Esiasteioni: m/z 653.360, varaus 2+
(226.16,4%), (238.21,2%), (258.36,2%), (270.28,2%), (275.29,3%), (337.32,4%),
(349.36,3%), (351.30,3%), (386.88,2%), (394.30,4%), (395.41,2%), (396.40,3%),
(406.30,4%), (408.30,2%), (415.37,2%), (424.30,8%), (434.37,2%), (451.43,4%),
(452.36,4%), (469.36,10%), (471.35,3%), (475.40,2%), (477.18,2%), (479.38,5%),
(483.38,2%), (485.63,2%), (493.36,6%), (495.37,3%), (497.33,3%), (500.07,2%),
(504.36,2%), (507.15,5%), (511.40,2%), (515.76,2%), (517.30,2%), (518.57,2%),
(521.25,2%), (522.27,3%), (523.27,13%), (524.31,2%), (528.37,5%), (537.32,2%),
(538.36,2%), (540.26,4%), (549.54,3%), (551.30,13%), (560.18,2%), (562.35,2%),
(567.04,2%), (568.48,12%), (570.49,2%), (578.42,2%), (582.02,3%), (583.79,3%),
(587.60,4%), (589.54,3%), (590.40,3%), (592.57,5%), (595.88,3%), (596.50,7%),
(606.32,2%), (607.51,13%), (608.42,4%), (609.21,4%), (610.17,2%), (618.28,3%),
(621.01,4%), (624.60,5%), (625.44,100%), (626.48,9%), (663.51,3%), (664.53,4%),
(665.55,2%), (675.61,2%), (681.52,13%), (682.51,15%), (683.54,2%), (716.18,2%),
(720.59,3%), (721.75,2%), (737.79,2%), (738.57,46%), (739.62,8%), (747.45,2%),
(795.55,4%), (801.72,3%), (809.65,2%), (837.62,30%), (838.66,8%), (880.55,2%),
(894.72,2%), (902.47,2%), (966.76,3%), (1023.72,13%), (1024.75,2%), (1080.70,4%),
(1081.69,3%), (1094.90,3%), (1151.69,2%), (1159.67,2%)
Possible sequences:
1. GPAGE(+57.02)VIPGPVGAK [possible]
2. (+57.02)-GPAGEVIPGPVGAK [unlikely]
The peaks do not settle the modification site.
Assignments for the leading candidate:
- b(3), 226.16
- y(3), 275.29
- b(5), 469.36
- y(5), 471.35
- y(6)-NH3, 511.40
- y(6), 528.37
- b(6), 568.48
- y(7)-H2O, 607.51
- y(7), 625.44
- y(7) iso1, 626.48
- b(7)-H2O, 663.51
- b(7), 681.52
- y(8)-H2O, 720.59
- y(8), 738.57
- y(8) iso1, 739.62
- y(9), 837.62
- y(9) iso1, 838.66
- y(10), 1023.72
- y(10) iso1, 1024.75
- y(11), 1080.70
- y(12), 1151.69

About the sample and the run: Sample species: Drosophila melanogaster. Recorded for this sample: strain: S2; material: cells, immunoprecipitated gel band. Proteins were cut into peptides with trypsin. Instrument and fragmentation method: LTQ Orbitrap Elite, CID. Fragment m/z values are accurate only to about 0.5.